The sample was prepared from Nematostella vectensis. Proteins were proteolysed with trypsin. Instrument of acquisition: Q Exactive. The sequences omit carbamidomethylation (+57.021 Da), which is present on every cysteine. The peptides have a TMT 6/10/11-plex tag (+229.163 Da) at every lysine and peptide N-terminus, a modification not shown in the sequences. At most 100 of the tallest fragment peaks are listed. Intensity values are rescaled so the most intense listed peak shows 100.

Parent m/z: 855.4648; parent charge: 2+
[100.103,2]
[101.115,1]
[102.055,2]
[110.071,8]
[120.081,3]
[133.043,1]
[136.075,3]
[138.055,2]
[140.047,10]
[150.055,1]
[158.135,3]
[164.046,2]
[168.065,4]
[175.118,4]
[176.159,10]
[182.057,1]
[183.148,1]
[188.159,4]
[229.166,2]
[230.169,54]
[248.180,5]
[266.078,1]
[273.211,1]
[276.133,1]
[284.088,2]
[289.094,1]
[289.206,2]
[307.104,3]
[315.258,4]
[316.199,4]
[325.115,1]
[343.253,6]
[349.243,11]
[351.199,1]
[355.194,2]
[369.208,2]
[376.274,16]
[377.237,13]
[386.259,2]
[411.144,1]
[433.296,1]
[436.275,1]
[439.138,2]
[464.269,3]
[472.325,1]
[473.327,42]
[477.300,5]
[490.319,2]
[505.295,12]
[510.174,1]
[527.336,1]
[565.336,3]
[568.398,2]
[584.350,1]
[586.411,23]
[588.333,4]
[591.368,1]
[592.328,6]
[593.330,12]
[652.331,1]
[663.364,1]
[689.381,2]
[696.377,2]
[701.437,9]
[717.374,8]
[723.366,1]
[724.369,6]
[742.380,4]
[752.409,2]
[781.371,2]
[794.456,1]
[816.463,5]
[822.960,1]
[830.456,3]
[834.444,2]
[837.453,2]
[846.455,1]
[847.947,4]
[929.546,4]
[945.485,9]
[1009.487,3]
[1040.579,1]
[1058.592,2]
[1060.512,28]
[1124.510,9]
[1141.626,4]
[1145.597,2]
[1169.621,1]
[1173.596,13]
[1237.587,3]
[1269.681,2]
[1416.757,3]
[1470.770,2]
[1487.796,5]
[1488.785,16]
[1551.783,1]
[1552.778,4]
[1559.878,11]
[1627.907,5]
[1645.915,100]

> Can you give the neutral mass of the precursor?
Taking the proton mass 1.00728 off the m/z and then multiplying by 2 gives 1708.915 Da.

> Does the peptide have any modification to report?
The answer is yes: oxidation on M3.

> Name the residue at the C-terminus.
K = lysine.

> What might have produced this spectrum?
FQM(ox)ELDDLPK
Est. probability: 0.99
Alternatives: none close

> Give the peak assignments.
230.169 (cleaved tag), 473.327 (y2+), 1060.512 (b7-CH4SO+), 586.411 (y3+), 376.274 (y1+), 377.237 (b1+), 1173.596 (b8-CH4SO+), 505.295 (b2+), 349.243 (a1+), 945.485 (b6-CH4SO+), 701.437 (y4+), 1124.510 (b7+), 717.374 (b4-CH4SO+), 816.463 (y5+), 477.300 (a2+), 1141.626 (y8-CH4SO+), 588.333 (b3-CH4SO+), 929.546 (y6+), 120.081 (immonium F), 830.456 (b5-CH4SO+), 1237.587 (b8+), 1009.487 (b6+), 1058.592 (y7+), 781.371 (b4+), 568.398 (y3-H2O+), 1269.681 (y9-CH4SO+), 102.055 (immonium E), 846.455 (p-H2O++), 1040.579 (y7-H2O+), 652.331 (b3+)

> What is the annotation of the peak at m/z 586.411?
m/z: 586.411 | Ion: y3+ | Description: the last 3 residues (LPK), charge 1+

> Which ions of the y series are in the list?
y1, y2, y3, y4, y5, y6 and y7.

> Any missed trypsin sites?
No.

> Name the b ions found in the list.
b1, b2, b3, b4, b6, b7 and b8.